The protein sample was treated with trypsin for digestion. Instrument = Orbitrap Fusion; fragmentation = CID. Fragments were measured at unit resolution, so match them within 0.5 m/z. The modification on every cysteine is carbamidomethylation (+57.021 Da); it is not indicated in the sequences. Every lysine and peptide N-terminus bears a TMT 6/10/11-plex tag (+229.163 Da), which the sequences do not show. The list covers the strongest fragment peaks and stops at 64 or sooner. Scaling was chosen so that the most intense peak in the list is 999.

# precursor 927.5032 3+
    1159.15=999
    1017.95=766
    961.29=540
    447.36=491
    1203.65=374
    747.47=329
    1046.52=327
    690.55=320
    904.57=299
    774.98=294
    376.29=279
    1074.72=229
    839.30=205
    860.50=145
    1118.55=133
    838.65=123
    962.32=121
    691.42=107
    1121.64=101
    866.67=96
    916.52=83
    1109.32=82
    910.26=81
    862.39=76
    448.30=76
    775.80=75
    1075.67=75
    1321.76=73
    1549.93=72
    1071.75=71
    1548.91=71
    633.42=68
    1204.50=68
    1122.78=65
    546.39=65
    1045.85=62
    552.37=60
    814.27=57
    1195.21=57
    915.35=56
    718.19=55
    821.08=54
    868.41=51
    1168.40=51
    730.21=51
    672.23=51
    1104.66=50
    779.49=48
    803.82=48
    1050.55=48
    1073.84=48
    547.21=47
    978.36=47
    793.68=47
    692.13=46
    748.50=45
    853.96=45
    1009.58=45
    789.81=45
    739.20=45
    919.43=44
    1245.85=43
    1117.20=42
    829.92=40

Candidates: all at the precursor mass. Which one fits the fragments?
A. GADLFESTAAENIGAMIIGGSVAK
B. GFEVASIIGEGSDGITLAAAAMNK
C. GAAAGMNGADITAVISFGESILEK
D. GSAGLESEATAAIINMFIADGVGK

A
Matched fragment ions of the b and y series: 16 for A, 8 for B, 4 for C and 6 for D.

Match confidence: 99%
Peak labels:
y1+	376.29
y2+	447.36
y2+ 13C	448.30
y3+	546.39
y4+	633.42
y5+	690.55
y5+ 13C	691.42
y6+	747.47
y6+ 13C	748.50
b13++	774.98
b15++	839.30
y7+	860.50
b6+	862.39
b16++	904.57
y17++	916.52
b17++	961.29
b18++	1017.95
b19++	1046.52
b8+	1050.55
b20++	1074.72
y9+	1104.66
b21-H2O++	1109.32
b21++	1118.55
b9+	1121.64
b9+ 13C	1122.78
b11+	1321.76
b13+	1548.91
b13+ 13C	1549.93